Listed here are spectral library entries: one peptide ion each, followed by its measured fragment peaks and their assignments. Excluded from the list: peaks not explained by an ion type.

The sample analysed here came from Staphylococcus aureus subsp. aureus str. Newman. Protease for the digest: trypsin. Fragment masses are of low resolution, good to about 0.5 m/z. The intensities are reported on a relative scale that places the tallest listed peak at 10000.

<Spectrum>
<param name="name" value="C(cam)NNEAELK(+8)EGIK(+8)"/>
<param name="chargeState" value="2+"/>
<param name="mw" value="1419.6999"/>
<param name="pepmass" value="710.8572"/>
<mz>257.1 275.1 325.3 372.2 389.2 436.3 454.3 501.1 518.2 572.1 589.4 590.4 701.7 703.4 814.4 831.3 832.5 885.6 903.6 904.6 1032.7 1096.6 1129.6 1146.7 1249.6 1266.6</mz>
<abundance>627 815 1338 836 553 923 1791 1141 1313 1697 963 1752 10000 1531 1345 802 2786 589 5024 787 1429 1194 600 1687 626 1323</abundance>
<label>"b2-H2O" "b2" "y3" "b3-NH3" "b3" "y4-H2O" "y4" "b4-NH3" "b4" "b5-NH3" "b5" "y5" "precursor-H2O++" "y6" "y7-H2O or b7-NH3" "b7" "y7" "y8-H2O" "y8" "y8 13C" "y9" "b9" "y10-NH3" "y10" "b11-NH3" "b11"</label>
</Spectrum>
Conf.: firm